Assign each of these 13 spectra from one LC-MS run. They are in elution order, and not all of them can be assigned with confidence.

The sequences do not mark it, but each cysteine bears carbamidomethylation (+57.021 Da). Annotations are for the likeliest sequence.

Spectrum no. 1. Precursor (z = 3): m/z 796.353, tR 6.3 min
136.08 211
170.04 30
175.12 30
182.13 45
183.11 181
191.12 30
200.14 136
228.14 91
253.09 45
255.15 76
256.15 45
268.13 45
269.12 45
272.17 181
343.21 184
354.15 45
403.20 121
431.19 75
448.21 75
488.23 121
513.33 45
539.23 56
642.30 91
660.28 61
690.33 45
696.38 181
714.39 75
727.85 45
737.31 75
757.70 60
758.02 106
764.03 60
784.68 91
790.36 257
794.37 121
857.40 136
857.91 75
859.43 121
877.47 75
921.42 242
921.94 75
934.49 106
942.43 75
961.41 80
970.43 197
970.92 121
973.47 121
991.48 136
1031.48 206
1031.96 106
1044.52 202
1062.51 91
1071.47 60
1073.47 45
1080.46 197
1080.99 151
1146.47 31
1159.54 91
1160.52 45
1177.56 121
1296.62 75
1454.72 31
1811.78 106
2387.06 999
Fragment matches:
y1 +R 175.12
y2 +P 272.17
y3 +A 343.21
y5 +GI 513.33
y8 +GGS(ph) 794.37
y11 +GGY 1071.47
y19 1811.78
y21^2 +GA 970.43
y23^2 +GY 1080.46
b2 +QV 228.14
y2-17 255.15
y8-98 696.38
y9-98 859.43
y11-98 973.47
y12-98 1044.52
y13-98 1159.54
y14-98 1296.62
y16-98^2 727.85
y19-98^2 857.40
y21-98^2 921.42
y21-18^2 961.41
y23-98^2 1031.48
y24-98^2 1080.99
b3-17 268.13
b4-17 431.19
b5-17 488.23
a2 200.14
precursor-18^3 790.36
precursor 2387.06
Imm-Y 136.08
First choice: QVGYGATGTGTHDAGGYGGS(ph)GIAPR
Assignment confidence: very strong
Other possibilities: none
Cleavages seen: 9 of 24; Stretches of unproven order: Q1-V2, G3-Y4, G5-A6, T7-A14, G15-Y17, G18-S20, G21-I22

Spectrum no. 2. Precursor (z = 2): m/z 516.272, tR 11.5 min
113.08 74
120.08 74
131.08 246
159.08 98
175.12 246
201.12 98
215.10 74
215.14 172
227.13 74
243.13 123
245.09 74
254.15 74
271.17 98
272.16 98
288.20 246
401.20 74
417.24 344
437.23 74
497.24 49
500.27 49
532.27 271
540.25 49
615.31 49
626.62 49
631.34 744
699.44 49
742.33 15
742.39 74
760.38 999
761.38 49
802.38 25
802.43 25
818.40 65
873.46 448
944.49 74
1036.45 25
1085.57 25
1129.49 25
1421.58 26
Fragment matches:
y1 +R 175.12
y2 +I 288.20
y4 +DE 532.27
y5 +V 631.34
y6 +E 760.38
y7 +L 873.46
y7^2 437.23
b2 +SA 159.08
b3 +L 272.16
b4 +E 401.20
b5 +V 500.27
b6 +D 615.31
y2-17 271.17
b3-18 254.15
a2 131.08
int(LE) 243.13
First choice: SALEVDEIR
Assignment confidence: very strong
Other possibilities: none
Cleavages seen: 7 of 8; Stretches of unproven order: S1-A2

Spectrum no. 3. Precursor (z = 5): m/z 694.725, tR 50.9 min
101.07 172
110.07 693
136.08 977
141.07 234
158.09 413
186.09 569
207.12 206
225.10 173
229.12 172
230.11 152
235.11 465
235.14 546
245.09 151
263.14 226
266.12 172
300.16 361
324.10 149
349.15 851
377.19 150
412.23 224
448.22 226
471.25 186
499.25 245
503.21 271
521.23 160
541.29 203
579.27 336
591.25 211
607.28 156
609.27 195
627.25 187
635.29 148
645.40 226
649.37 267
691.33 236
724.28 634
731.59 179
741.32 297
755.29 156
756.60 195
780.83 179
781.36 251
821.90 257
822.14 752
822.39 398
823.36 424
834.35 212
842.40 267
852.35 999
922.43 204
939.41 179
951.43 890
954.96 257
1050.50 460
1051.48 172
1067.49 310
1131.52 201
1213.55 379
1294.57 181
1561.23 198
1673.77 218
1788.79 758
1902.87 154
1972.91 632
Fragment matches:
y3 +HQK 412.23
y9 1131.52
y12^2 +EYH 780.83
y13 +I 1673.77
y14 +D 1788.79
y15^2 +L 951.43
y16 +A 1972.91
y17^3 +V 691.33
y27^2 1561.23
b2 +NA 186.09
b3 +Y 349.15
b4 +V 448.22
b9^2 499.25
b10-17 1067.49
a2 158.09
int(ALD) 300.16
int(LDIE) 471.25
int(PHSESA) 609.27
Imm-Q 101.07
Imm-H 110.07
Imm-Y 136.08
First choice: NAYVVPHSESADQVALDIEYHHNM(ox)YASHQK
Assignment confidence: strong
Other possibilities: none
Cleavages seen: 12 of 29; Stretches of unproven order: N1-A2, V5-E9, S10-Q13, E19-H21, H22-S27, H28-K30

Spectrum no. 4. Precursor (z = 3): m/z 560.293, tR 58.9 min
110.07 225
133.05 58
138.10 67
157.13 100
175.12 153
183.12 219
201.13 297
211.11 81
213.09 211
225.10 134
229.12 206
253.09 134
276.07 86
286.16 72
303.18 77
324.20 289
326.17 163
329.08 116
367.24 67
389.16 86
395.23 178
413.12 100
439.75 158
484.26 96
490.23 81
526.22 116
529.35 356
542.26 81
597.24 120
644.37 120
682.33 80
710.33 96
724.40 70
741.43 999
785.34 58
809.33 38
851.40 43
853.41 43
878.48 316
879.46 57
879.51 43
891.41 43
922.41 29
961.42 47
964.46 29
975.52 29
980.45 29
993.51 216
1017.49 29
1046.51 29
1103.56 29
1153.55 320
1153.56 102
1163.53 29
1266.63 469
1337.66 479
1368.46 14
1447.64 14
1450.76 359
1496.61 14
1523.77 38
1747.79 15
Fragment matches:
y1 +R 175.12
y4 +LLQ 529.35
y5 +D 644.37
y6 +P 741.43
y7 +H 878.48
y7^2 439.75
y8 +D 993.51
y9 +C 1153.55
y10 +L 1266.63
y11 +A 1337.66
y12 +L 1450.76
y12^3 484.26
y6-17 724.40
b2-18 211.11
b3-18 324.20
b4-18 395.23
b9-18 1017.49
a2 201.13
int(PD) 213.09
int(DH) 253.09
int(PDL) 326.17
int(CDH) 413.12
Imm-H 110.07
First choice: EVLALCDHPDLLQR
Assignment confidence: very strong
Other possibilities: none
Cleavages seen: 10 of 13; Stretches of unproven order: E1-V2, L11-Q13

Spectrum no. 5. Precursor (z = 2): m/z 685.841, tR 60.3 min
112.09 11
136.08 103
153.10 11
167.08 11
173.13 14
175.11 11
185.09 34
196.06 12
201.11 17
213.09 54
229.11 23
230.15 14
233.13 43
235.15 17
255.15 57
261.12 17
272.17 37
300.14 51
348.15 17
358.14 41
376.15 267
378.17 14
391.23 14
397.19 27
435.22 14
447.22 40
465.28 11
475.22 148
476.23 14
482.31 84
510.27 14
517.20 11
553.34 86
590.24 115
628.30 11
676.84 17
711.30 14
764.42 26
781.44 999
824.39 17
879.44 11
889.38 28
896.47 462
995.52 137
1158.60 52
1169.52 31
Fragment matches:
y2 +PR 272.17
y4 +PL 482.31
y5 +A 553.34
y7 +PM 781.44
y7^2 391.23
y8 +D 896.47
y9 +V 995.52
y10 +Y 1158.60
b2 +DP 213.09
b3 +Y 376.15
b4 +V 475.22
b5 +D 590.24
b8 +PMA 889.38
y2-17 255.15
y4-17 465.28
y7-17 764.42
y8-17 879.44
b3-18 358.14
a2 185.09
a3 348.15
a4 447.22
precursor-18^2 676.84
int(PY) 261.12
int(PMAP) 397.19
int(PMAPL) 510.27
Imm-Y 136.08
First choice: DPYVDPMAPLPR
Assignment confidence: very strong
Other possibilities: none
Cleavages seen: 7 of 11; Stretches of unproven order: D1-P2, P6-M7, P9-L10, P11-R12

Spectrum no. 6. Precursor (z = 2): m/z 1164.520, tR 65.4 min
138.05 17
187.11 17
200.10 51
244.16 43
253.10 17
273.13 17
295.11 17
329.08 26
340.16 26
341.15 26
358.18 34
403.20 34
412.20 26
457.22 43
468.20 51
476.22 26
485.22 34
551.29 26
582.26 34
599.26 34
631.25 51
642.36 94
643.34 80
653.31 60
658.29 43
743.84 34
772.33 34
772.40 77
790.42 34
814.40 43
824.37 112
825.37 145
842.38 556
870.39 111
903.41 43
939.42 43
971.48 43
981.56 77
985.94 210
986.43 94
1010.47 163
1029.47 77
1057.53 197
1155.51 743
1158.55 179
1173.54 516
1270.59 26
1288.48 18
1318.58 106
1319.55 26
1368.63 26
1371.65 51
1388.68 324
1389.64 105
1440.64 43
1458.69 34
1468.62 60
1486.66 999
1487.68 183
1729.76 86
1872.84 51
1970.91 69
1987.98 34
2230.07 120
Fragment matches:
y2 +PK 244.16
y5 +YGS(ph) 631.25
y8 +PAA 870.39
y11 +PTS 1155.51
y12 +Y 1318.58
y14 +PA 1486.66
y14^2 743.84
y16 +GW 1729.76
y19 +PSG 1970.91
y19^2 985.94
y20^2 +S 1029.47
b2 +AQ 200.10
b9 842.38
b10 +P 939.42
b11 +A 1010.47
b12 +Y 1173.54
b13 +P 1270.59
b14 +T 1371.65
b15 +S 1458.69
y8-98 772.40
y11-98 1057.53
y14-98 1388.68
b4-18 340.16
b4-17 341.15
b7-17 582.26
b9-18 824.37
b9-17 825.37
b15-18 1440.64
int(PAAY) 403.20
int(GWPA) 412.20
First choice: AQASPSGGWPAYPTSPAAYGS(ph)PK
Assignment confidence: very strong
Other possibilities: none
Cleavages seen: 13 of 22; Stretches of unproven order: A1-Q2, P5-G7, G8-W9, P16-A18, Y19-S21, P22-K23

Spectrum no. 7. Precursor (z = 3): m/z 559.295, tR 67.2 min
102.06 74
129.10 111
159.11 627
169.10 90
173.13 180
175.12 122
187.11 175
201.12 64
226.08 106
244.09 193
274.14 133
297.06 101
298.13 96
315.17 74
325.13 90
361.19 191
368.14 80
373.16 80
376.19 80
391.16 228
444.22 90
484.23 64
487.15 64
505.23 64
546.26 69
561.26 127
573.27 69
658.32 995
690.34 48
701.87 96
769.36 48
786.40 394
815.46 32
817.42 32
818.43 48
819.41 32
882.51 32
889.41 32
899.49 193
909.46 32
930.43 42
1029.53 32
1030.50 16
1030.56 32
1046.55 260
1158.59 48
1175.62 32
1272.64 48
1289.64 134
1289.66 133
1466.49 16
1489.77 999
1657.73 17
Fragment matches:
y3 +GER 361.19
y5 +AE 561.26
y6 +P 658.32
y7 +K 786.40
y8 +L 899.49
y9 +F 1046.55
y10 +E 1175.62
y11 +N 1289.64
y12^2 +I 701.87
y13 +S 1489.77
b2 +SV 187.11
b3 +S 274.14
y9-17 1029.53
y10-17 1158.59
y11-17 1272.64
b2-18 169.10
b5-17 484.23
a2 159.11
int(SI-28) 173.13
int(SI) 201.12
int(NE-18) 226.08
int(NE) 244.09
int(SIN) 315.17
int(NEF) 391.16
First choice: SVSINEFLKPAEGER
Assignment confidence: very strong
Other possibilities: none
Cleavages seen: 10 of 14; Stretches of unproven order: S1-V2, A11-E12, G13-R15

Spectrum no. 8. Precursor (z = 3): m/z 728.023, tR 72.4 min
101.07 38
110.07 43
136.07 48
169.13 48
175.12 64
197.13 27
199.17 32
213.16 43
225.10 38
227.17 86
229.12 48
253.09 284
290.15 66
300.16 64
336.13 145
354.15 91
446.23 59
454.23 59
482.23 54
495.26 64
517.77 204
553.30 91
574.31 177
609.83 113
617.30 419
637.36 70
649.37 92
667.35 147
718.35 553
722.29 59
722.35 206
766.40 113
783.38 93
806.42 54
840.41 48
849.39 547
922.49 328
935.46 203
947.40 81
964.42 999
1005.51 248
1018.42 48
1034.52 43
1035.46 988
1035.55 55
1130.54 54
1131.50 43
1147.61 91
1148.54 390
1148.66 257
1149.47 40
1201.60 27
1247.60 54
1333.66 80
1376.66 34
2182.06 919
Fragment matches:
y1 +R 175.12
y2 +D 290.15
y4 +GV 446.23
y6 +NG 617.30
y7 +T 718.35
y8 +M 849.39
y9 +D 964.42
y10 +A 1035.46
y11 +L 1148.54
y12 +V 1247.60
b2 +DH 253.09
b4 +TK 482.23
b7 +PVQ 806.42
y9-17 947.40
y10-17 1018.42
y11-18 1130.54
y11-17 1131.50
b3-18 336.13
a2 225.10
int(PV) 197.13
int(VL) 213.16
Imm-H 110.07
First choice: DHTKPVQQVLADMTNGGVDR isolated at M+1
Assignment confidence: strong
Other possibilities: none
Cleavages seen: 13 of 19; Stretches of unproven order: D1-H2, T3-K4, P5-Q7, N15-G16, G17-V18

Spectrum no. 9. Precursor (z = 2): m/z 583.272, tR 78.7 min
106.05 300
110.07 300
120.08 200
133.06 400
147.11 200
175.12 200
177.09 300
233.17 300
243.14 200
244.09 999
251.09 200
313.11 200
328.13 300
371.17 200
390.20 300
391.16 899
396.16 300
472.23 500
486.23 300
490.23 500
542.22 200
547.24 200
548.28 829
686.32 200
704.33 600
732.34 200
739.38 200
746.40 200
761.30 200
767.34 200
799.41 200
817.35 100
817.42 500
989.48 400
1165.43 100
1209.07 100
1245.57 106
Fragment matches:
y2 +AS 177.09
b2 +DQ 244.09
b3 +F 391.16
b6 +IEA 704.33
b7 +L 817.42
b9 +GD 989.48
b4-18 486.23
b6-18 686.32
b7-18 799.41
Imm-F 120.08
First choice: DQFIEALGDAS
Assignment confidence: very strong
Other possibilities: none
Cleavages seen: 5 of 10; Stretches of unproven order: D1-Q2, I4-A6, G8-D9, A10-S11

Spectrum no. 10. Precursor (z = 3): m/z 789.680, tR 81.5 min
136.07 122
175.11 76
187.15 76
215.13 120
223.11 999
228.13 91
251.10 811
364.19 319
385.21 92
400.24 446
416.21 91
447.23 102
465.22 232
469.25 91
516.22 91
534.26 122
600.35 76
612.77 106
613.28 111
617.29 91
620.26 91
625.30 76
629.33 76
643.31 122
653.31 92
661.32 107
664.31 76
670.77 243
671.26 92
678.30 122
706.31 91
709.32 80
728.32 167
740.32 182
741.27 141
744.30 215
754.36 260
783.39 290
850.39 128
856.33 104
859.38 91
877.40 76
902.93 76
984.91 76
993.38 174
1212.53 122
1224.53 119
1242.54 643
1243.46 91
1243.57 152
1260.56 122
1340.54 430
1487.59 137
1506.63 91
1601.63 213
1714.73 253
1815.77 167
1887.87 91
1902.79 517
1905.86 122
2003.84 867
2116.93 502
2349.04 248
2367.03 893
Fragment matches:
y3 +PQR 400.24
y7 856.33
y8 +H 993.38
y10 +SY 1243.46
y11 +P 1340.54
y11^2 670.77
y12 +F 1487.59
y12^2 744.30
y13 +N 1601.63
y14 +L 1714.73
y15 +T 1815.77
y16 +S 1902.79
y17 +T 2003.84
y18 +L 2116.93
y18^3 706.31
b2 +SY 251.10
b3 +L 364.19
b6 +TST 653.31
y4-98 469.25
y6-98 643.31
y11-98 1242.54
y16-98^2 902.93
y17-98 1905.86
b4-18 447.23
b5-18 534.26
a2 223.11
precursor 2367.03
int(LN) 228.13
int(STLN) 416.21
Imm-Y 136.07
First choice: SYLTSTLNFPSYHDSSS(ph)PQR
Assignment confidence: strong
Other possibilities: SYLTSTLNFPSYHDS(ph)SSPQR [very weak]
Positional isomers that this scan does not fully resolve.
Cleavages seen: 12 of 19; Stretches of unproven order: S1-Y2, S11-Y12, D14-S17, P18-R20

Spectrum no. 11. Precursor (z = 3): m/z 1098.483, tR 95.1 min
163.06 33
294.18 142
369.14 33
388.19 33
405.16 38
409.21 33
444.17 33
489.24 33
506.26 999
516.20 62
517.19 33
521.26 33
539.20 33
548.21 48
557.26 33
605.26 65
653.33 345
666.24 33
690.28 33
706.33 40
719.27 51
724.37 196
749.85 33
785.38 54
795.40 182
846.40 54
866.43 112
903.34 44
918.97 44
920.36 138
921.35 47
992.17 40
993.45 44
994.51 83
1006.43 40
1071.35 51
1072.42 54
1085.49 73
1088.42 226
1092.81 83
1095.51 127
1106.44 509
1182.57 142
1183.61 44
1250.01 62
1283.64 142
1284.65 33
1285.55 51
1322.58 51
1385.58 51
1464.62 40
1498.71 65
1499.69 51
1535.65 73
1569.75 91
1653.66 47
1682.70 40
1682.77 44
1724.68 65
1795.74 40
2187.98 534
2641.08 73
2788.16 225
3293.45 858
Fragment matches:
y2 +FK 294.18
y3 +D 409.21
y4 +P 506.26
y5 +F 653.33
y6 +A 724.37
y7 +A 795.40
y8 +A 866.43
y9 +Q 994.51
y11 +ST 1182.57
y12 +T 1283.64
y14 +SQ 1498.71
y14^2 749.85
y15 +A 1569.75
y15^2 785.38
y18^2 +PVA 918.97
y21 +PSS(ph) 2187.98
b4 405.16
b9 920.36
b10 +W 1106.44
b15 1653.66
b16 +A 1724.68
b17 +A 1795.74
b26 2641.08
b27 +F 2788.16
y9-17^2 489.24
y19-18^2 993.45
y21-18^2 1085.49
b5-18 516.20
b9-17 903.34
b10-18 1088.42
precursor-17^3 1092.81
int(EEAN) 444.17
int(PSS(ph)PV) 548.21
First choice: SSTEEANNSWPSS(ph)PVAASQTSTQAAAFPDFK
Assignment confidence: strong
Other possibilities: SSTEEANNSWPS(ph)SPVAASQTSTQAAAFPDFK [very weak]
Positional isomers that this scan does not fully resolve.
Cleavages seen: 17 of 30; Stretches of unproven order: S1-E4, E5-S9, P11-S13, P14-V15, S18-Q19, S21-T22, F30-K31

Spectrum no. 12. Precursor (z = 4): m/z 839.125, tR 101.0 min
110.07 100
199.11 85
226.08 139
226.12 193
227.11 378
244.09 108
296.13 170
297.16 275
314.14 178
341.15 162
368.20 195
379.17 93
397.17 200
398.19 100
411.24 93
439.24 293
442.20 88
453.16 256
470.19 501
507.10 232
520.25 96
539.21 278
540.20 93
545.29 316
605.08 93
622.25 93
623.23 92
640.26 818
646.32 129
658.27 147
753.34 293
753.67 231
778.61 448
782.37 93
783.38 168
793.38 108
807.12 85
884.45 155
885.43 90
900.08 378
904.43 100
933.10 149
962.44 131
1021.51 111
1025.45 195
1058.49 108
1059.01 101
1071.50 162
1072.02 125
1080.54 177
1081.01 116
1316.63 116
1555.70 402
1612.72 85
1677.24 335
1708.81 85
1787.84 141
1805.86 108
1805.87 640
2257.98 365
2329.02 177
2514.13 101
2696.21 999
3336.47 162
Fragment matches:
y4 545.29
y5 +T 646.32
y6 +H 783.38
y7 +T 884.45
y8 +H 1021.51
y11 +GHT 1316.63
y15 1708.81
y16 +P 1805.86
y20 2257.98
y20^3 753.34
y21 +A 2329.02
y25 2696.21
y26^3 +T 933.10
y29^2 +PES 1555.70
y30^2 +N 1612.72
b2 +(ac)-SN 244.09
b3 +P 341.15
b4 +E 470.19
b6 +ST 658.27
b10 1025.45
y16-18 1787.84
b2-18 226.08
b4-17 453.16
b5-18 539.21
b5-17 540.20
b6-18 640.26
a4 442.20
precursor^2 1677.24
int(PQ) 226.12
int(PQA) 297.16
int(PES) 314.14
First choice: (ac)-SNPESTPQAAAPSTS(ph)PPSHAGHTHTHTPLCR
Assignment confidence: moderate
Other possibilities: (ac)-SNPESTPQAAAPS(ph)TSPPSHAGHTHTHTPLCR [very weak]; (ac)-SNPESTPQAAAPST(ph)SPPSHAGHTHTHTPLCR [very weak]
Positional isomers that this scan does not fully resolve.

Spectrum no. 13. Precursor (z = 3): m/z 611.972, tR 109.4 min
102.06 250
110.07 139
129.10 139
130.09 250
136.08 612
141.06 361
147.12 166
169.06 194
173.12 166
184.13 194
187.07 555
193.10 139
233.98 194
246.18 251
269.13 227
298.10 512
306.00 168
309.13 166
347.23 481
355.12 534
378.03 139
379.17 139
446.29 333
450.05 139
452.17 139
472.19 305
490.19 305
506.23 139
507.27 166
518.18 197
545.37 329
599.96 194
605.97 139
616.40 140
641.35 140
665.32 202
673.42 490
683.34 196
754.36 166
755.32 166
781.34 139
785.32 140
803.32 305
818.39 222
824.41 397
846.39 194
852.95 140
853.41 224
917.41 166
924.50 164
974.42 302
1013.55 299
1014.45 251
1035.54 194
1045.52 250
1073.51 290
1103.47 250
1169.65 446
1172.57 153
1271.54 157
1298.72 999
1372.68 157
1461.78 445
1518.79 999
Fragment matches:
y1 +K 147.12
y2 +V 246.18
y3 +T 347.23
y4 +V 446.29
y5 +V 545.37
y6 +A 616.40
y7 +G 673.42
y10 +PNE 1013.55
y11 +R 1169.65
y12 +E 1298.72
y13 +Y 1461.78
y14 +G 1518.79
y15^2 +E 824.41
b2 +EG 187.07
y1-18 129.10
y1-17 130.09
y12-17^2 641.35
b2-18 169.06
b3-18 298.10
b4-18 355.12
b5-18 518.18
b7-18 803.32
b9-18 1014.45
b12-18 1271.54
a1 102.06
precursor-18^3 605.97
int(GYER) 506.23
Imm-Y 136.08
First choice: EGEGYERPNEGAVVTVK
Assignment confidence: very strong
Other possibilities: none
Cleavages seen: 13 of 16; Stretches of unproven order: E1-G2, P8-E10

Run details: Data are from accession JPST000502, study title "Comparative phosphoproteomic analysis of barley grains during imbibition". Embryos from imbibed half-grains were extracted in 8 M urea, digested with Lys-C and trypsin, and SDB-XC desalted. Phosphopeptides were enriched by HAMMOC titania tips and analysed by LC-MS/MS on a TripleTOF 5600. Enzymatic digestion was performed using trypsin. The data come from TripleTOF 5600.